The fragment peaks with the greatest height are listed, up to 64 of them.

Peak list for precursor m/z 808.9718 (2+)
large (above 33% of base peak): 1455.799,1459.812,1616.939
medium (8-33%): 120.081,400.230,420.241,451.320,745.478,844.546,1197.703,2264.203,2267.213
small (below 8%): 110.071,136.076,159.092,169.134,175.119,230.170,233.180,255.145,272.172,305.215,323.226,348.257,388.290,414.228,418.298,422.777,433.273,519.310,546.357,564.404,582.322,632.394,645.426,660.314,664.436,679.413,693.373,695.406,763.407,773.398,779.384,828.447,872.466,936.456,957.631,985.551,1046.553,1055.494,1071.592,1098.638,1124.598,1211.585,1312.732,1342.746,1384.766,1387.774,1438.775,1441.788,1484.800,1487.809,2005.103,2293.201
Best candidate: [TMTpro]-DVLLVLMEGAPR
Conf.: near certain, 99%
Close rivals: n/a
Calculated mass: 1615.9292 Da
Mass error: -0.1 ppm
Intensity explained: 41%
Bonds covered: 9 of 11
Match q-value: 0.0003
From protein: Probable proton-coupled zinc antiporter SLC30A3 (Slc30a3, Q6QIX3)
Taxon: Rattus norvegicus
Observed mass: 1615.929 Da
Assignments: 175.119 [y1] | 272.172 [y2] | 400.230 [y4] | 660.314 [y6] | 773.398 [y7] | 872.466 [y8] | 985.551 [y9] | 1098.638 [y10] | 1197.703 [y11] | 420.241 [b1] | 519.310 [b2] | 632.394 [b3] | 745.478 [b4] | 844.546 [b5] | 957.631 [b6] | 255.145 [y2-NH3] | 1616.939 [parent] | 305.215 [whole tag]

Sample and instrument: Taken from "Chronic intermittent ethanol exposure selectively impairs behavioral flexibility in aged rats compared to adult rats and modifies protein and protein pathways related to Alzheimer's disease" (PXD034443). The sample was sourced from Rattus norvegicus. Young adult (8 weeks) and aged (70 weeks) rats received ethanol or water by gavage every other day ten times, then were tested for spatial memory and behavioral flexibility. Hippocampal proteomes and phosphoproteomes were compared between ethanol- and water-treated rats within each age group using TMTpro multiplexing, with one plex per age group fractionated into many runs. The protein sample was treated with trypsin for digestion. Data were collected on Q Exactive HF.